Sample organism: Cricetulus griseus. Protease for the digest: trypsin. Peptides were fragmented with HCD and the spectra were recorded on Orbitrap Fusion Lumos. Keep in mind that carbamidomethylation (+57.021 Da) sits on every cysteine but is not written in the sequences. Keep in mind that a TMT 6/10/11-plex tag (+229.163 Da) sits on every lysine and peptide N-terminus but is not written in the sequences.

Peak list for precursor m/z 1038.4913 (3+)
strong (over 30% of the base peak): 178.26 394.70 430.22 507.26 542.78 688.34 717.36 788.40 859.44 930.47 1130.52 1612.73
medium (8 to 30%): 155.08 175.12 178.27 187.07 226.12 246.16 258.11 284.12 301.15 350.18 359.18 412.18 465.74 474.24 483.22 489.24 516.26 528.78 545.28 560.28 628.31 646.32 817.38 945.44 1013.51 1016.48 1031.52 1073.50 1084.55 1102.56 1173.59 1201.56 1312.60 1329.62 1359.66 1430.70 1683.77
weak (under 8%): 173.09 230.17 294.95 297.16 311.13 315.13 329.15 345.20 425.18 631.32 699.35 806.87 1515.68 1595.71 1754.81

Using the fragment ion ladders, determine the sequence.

A precursor at m/z 1038.4913 with charge 3+ means a neutral mass of 3112.452 Da.

Series: y; read from: C-terminus; start: water plus a proton (19.018):
y1 175.12: +156.10 = R
y2 246.16: +71.04 = A
y 489.24: +243.08 = maybe D + Q, or E + N; order not shown
y 560.28: +71.04 = A
y 631.32: +71.04 = A
y 688.34: +57.02 = G
y 817.38: +129.04 = E
y 945.44: +128.06 = maybe Q, or A + G; order not shown
y 1016.48: +71.04 = A
y 1073.50: +57.02 = G
y 1130.52: +57.02 = G
y 1201.56: +71.04 = A
y 1329.62: +128.06 = Q
y 1515.68: +186.06 = maybe W, or A + D, or E + G; order not shown
y 1612.73: +97.05 = P
y 1683.77: +71.04 = A
y 1754.81: +71.04 = A
MH+ - last y ion: 1358.65 = unidentified residues

b ions in order from the N-terminus, measured from a proton (1.007):
b1 345.20: +344.19 = D with the terminal +229.16
b2 474.24: +129.04 = E
b3 545.28: +71.04 = A
b4 646.32: +101.04 = T
b5 717.36: +71.04 = A
b6 788.40: +71.04 = A
b7 859.44: +71.04 = A
b8 930.47: +71.03 = A
b9 1031.52: +101.05 = T
b10 1102.56: +71.04 = A
b11 1173.59: +71.03 = A
b 1359.66: +186.07 = maybe W, or A + D, or E + G; order not shown
b 1430.70: +71.04 = A

Together the steps give DEATAAAATAA[186.07 Da]AAP[186.06 Da]QAGGA[128.06 Da]EGAA[243.08 Da]AR, with each open stretch written as its mass.

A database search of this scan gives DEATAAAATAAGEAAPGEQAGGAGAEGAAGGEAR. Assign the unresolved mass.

GE weighs 186.064, for the gap of 186.07.
GE weighs 186.064, for the gap of 186.06.
GA weighs 128.059, for the gap of 128.06.
GGE weighs 243.086, for the gap of 243.08.
The peptide's calculated mass is 3112.450 Da.

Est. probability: 99%
Ion assignments: 175.12 (y1); 246.16 (y2); 489.24 (y5); 560.28 (y6); 631.32 (y7); 688.34 (y8); 817.38 (y9); 945.44 (y11); 1016.48 (y12); 1073.50 (y13); 1130.52 (y14); 1201.56 (y15); 1329.62 (y16); 1515.68 (y18); 1612.73 (y19); 806.87 (y19²⁺); 1683.77 (y20); 1754.81 (y21); 345.20 (b1); 474.24 (b2); 545.28 (b3); 646.32 (b4); 717.36 (b5); 788.40 (b6); 859.44 (b7); 930.47 (b8); 1031.52 (b9); 1102.56 (b10); 1173.59 (b11); 1359.66 (b13); 1430.70 (b14); 1312.60 (y16-NH3); 1595.71 (y19-NH3); 628.31 (b4-H2O); 699.35 (b5-H2O); 1013.51 (b9-H2O); 1084.55 (b10-H2O); 155.08 (internal PG); 173.09 (internal AT); 187.07 (internal GE); 226.12 (internal APG); 258.11 (internal EQ); 284.12 (internal PGE); 297.16 (internal AAPG); 301.15 (internal TAAG); 311.13 (internal EQA-H2O); 315.13 (internal GEQ); 329.15 (internal EQA); 412.18 (internal PGEQ); 483.22 (internal PGEQA); 230.17 (cleaved tag)